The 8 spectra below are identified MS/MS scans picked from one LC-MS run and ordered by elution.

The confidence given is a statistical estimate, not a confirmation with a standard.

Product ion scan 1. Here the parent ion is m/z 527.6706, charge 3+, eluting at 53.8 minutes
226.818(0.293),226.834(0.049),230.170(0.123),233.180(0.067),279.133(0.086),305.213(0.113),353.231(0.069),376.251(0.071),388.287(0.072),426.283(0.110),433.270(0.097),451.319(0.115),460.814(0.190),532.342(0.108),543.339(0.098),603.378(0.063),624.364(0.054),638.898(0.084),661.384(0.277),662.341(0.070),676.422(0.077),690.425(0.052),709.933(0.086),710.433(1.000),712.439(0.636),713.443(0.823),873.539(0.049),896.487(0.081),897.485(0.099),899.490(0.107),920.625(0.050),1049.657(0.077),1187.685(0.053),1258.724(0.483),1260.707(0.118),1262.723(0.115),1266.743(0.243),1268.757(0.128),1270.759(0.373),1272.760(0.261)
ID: [+304.2071]-AGVEVLTK[+304.2071]R 90%
Mods: a TMTpro tag on the N-terminus and a TMTpro tag on K8
Species: Bdellovibrio bacteriovorus
Assignments: b4 at 661.384, y5^2 at 460.814, cleaved tag at 305.213, b3 at 532.342, b2 at 433.270, y6 at 1049.657, b1 at 376.251, y8^2 at 603.378, y5 at 920.625, b6 at 873.539

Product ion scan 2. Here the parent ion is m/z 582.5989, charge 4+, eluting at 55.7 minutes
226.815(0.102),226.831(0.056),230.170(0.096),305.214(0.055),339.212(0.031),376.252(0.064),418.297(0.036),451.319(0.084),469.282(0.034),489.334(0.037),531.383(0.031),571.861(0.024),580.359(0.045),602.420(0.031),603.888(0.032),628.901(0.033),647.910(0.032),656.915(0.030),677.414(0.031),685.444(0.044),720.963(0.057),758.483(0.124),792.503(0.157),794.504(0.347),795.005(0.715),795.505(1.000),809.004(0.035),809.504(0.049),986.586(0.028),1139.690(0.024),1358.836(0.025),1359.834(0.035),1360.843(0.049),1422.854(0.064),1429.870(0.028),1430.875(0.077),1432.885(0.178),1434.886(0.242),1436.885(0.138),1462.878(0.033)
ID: [+304.2071]-LLNK[+304.2071]EAQSGTPEK[+304.2071] 90%
Mods: a TMTpro tag on the N-terminus, a TMTpro tag on K4 and a TMTpro tag on K13
Species: Bdellovibrio bacteriovorus
Assignments: y1 at 451.319, cleaved tag at 305.214, y2 at 580.359, b1 at 418.297, b5^2 at 603.888, y3^2 at 339.212, y3 at 677.414, b2 at 531.383

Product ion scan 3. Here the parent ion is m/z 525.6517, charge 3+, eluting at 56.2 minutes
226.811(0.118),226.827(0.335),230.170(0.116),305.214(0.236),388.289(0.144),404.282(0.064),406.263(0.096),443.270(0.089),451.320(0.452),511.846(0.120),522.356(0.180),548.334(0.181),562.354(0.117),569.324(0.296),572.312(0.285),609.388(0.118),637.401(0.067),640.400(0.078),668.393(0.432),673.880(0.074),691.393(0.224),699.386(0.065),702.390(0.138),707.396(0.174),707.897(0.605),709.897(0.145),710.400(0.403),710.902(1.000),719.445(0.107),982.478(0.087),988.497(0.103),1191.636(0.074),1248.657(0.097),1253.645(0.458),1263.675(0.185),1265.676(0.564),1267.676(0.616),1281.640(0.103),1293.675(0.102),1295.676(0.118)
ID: [+304.2071]-TYVINASAK[+304.2071] 99%
Mods: a TMTpro tag on the N-terminus and a TMTpro tag on K9
Species: Bdellovibrio bacteriovorus
Assignments: y1 at 451.320, b3 at 668.393, b2 at 569.324, cleaved tag at 305.214, y2 at 522.356, y3 at 609.388, b1 at 406.263, a3 at 640.400

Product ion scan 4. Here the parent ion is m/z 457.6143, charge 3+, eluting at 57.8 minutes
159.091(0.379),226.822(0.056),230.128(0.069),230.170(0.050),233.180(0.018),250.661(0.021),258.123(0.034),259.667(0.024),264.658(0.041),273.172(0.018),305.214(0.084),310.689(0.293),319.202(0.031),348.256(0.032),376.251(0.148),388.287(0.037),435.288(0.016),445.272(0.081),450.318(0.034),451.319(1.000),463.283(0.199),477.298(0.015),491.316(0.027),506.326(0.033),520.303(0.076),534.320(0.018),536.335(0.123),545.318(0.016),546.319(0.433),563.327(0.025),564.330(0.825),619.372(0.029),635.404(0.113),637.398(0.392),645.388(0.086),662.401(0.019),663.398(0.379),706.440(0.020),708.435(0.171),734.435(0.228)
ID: [+304.2071]-ASTVAWK[+304.2071] 99%
Mods: a TMTpro tag on the N-terminus and a TMTpro tag on K7
Species: Bdellovibrio bacteriovorus
Assignments: y1 at 451.319, b3 at 564.330, b3-H2O at 546.319, y2 at 637.398, b4 at 663.398, imm(W) at 159.091, y2-NH3^2 at 310.689, b5 at 734.435, b2 at 463.283, y3 at 708.435, b1 at 376.251, a3 at 536.335, a4 at 635.404, b4-H2O at 645.388, cleaved tag at 305.214, b2-H2O at 445.272, int(AW-CO) at 230.128, int(AW) at 258.123, a1 at 348.256, y2^2 at 319.202, a5 at 706.440, a2 at 435.288

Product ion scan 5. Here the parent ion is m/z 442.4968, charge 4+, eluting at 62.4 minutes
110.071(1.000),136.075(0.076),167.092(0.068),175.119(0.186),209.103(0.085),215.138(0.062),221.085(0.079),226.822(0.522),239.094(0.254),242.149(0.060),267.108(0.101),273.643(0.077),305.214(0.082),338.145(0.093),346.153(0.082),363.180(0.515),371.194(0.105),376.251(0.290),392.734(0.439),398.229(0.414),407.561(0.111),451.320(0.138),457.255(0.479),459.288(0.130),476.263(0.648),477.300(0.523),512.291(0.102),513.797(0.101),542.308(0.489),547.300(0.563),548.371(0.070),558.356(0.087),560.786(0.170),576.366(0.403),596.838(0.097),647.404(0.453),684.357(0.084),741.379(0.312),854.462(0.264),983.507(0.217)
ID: [+304.2071]-ATVAHELGHALGMR 99%
Mods: a TMTpro tag on the N-terminus
Species: Bdellovibrio bacteriovorus
Assignments: imm(H) at 110.071, y4 at 476.263, y5 at 547.300, b2 at 477.300, y3 at 363.180, b8^2 at 542.308, b6^2 at 457.255, b4 at 647.404, b5^2 at 392.734, b3 at 576.366, y7 at 741.379, b1 at 376.251, y8 at 854.462, y9 at 983.507, y1 at 175.119, y10^2 at 560.786, b2-H2O at 459.288, b9^3 at 407.561, y7^2 at 371.194, int(HE) at 267.108, b7^2 at 513.797, int(AHE) at 338.145, b3-H2O at 558.356, int(AH) at 209.103, y6 at 684.357, cleaved tag at 305.214, y3-NH3 at 346.153, a3 at 548.371, int(ALG) at 242.149

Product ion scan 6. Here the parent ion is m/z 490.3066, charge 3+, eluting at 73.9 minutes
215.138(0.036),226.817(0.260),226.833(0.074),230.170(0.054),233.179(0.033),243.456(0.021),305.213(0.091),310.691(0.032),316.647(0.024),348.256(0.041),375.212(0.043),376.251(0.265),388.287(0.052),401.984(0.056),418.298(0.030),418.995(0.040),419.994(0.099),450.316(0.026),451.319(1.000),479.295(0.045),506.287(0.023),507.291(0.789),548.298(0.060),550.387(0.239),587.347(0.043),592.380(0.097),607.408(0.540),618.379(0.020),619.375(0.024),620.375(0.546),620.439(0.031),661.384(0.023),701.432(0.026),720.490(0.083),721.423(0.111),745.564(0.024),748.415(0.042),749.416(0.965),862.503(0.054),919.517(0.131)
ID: [+304.2071]-AMIELGVK[+304.2071] 99%
Mods: a TMTpro tag on the N-terminus and a TMTpro tag on K8
Species: Bdellovibrio bacteriovorus
Assignments: y1 at 451.319, b4 at 749.416, b2 at 507.291, b3 at 620.375, y3 at 607.408, b1 at 376.251, y2 at 550.387, b6 at 919.517, a4 at 721.423, a3 at 592.380, cleaved tag at 305.213, y4 at 720.490, b5 at 862.503, a2 at 479.295, a1 at 348.256

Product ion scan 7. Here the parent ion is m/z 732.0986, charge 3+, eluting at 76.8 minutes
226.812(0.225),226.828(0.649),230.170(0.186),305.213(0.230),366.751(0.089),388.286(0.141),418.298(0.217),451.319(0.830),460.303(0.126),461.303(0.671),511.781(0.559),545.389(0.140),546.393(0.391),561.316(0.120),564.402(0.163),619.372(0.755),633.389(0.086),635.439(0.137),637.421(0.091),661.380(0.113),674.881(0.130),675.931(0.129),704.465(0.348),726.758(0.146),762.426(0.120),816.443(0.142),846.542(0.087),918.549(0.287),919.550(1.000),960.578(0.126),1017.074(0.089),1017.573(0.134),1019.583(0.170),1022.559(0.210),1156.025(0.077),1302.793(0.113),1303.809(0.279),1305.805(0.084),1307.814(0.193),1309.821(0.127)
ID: [+304.2071]-DRLAFDVINGGPALK[+304.2071] 99%
Mods: a TMTpro tag on the N-terminus and a TMTpro tag on K15
Species: Bdellovibrio bacteriovorus
Assignments: y1 at 451.319, b6^2 at 511.781, y2-H2O at 546.393, cleaved tag at 305.213, b6 at 1022.559, y2 at 564.402, y3 at 635.439, b9^2 at 674.881, y7 at 960.578, b7^2 at 561.316, y4^2 at 366.751, y6 at 846.542

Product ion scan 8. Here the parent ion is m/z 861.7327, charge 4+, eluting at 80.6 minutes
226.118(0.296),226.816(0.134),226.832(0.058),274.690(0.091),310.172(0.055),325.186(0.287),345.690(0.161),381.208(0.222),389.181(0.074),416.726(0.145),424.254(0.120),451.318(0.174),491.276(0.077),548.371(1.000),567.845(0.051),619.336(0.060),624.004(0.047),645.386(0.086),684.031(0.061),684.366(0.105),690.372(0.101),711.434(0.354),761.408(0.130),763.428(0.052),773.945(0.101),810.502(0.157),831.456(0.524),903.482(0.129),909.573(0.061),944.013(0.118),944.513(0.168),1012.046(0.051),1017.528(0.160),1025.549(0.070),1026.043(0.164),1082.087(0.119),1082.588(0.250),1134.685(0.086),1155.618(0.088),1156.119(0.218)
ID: [+304.2071]-ADQAAAANPK[+304.2071]DPQYLFPQVVYPK[+304.2071] 99%
Mods: a TMTpro tag on the N-terminus, a TMTpro tag on K10 and a TMTpro tag on K23
Species: Bdellovibrio bacteriovorus
Assignments: y2 at 548.371, b11^2 at 831.456, y3 at 711.434, int(PQ) at 226.118, int(PQV) at 325.186, b15^2+i at 1082.588, b16^2+i at 1156.119, y1 at 451.318, b13^2+i at 944.513, b14^2+i at 1026.043, b8 at 1017.528, y4 at 810.502, b5 at 761.408, b7 at 903.482, int(PQVV) at 424.254, b15^2 at 1082.087, b13^2 at 944.013, int(PQVVYP) at 684.366, b10^2 at 773.945, b4 at 690.372, y2^2 at 274.690, b16^2 at 1155.618, int(PK[+304.2071]D) at 645.386, y7 at 1134.685, b2 at 491.276, int(PQY) at 389.181, b14^2 at 1025.549, y5 at 909.573, b3 at 619.336, y7^2 at 567.845

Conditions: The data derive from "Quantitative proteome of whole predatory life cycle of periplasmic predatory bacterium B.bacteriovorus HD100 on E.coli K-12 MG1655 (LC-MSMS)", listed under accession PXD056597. Sample origin: Bdellovibrio bacteriovorus HD100. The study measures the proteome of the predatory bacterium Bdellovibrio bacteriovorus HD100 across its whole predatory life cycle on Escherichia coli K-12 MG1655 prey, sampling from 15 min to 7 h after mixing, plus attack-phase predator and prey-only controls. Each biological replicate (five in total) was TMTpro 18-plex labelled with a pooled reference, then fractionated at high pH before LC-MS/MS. The sample: strain: HD100 and K-12 MG1655; material: cell pellet; genotype: wild type; medium: Ca/HEPES buffer. The protease used was trypsin. MS/MS acquired on Orbitrap Fusion Lumos.